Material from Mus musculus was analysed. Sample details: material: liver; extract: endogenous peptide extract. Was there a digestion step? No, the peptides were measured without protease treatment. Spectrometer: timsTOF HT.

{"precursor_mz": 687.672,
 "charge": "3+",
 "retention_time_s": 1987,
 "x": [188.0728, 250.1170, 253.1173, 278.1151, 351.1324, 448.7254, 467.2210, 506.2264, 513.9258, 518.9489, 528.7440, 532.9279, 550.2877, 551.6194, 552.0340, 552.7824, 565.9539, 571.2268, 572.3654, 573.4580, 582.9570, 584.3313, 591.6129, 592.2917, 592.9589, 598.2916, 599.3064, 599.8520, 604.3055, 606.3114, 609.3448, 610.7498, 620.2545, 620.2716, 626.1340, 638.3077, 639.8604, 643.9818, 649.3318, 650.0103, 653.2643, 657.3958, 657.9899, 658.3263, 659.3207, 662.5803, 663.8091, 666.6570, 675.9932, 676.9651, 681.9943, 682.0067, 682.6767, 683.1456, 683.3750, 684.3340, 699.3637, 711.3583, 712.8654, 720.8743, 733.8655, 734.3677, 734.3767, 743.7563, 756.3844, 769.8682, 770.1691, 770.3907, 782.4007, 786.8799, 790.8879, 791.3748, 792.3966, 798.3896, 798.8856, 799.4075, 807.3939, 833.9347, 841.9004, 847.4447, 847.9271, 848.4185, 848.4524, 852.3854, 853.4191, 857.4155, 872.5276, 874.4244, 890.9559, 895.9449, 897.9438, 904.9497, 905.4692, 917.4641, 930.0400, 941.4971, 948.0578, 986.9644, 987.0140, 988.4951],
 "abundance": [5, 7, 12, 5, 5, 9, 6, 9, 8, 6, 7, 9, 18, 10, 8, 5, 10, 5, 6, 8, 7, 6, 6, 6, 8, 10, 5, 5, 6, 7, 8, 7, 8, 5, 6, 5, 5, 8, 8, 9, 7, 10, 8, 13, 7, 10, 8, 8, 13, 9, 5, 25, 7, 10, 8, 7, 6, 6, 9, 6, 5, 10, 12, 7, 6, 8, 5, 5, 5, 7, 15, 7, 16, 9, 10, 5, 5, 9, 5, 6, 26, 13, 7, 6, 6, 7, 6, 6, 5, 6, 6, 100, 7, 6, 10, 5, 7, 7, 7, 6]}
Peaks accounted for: 253.1173 = y2 +YA | 649.3318 = y16+++ | 606.3114 = b9++ | 712.8654 = b11++ +NV | 769.8682 = b12++ +N | 798.3896 = b13++ +G | 847.9271 = b14++ +V | 904.9497 = b15++ +N | 506.2264 = y5-NH3 | 620.2716 = y6-NH3 | 550.2877 = b5-H2O | 852.3854 = b7-NH3 | 895.9449 = b15-H2O++ | 681.9943 = parent-NH3+++ | 798.8856 = b13++ isotope
Best hit: DLPKNWDWRNVNGVNYA (fairly high)
Chemical formula: C93H133N27O27
Intensity explained: 27%
Cleavages seen: 7 of 16
Protein: Cathepsin Z (Ctsz, Q9WUU7)
Measured neutral mass: 2059.994 Da
Residues whose order the peaks leave open: L2-R9, N10-V11, Y16-A17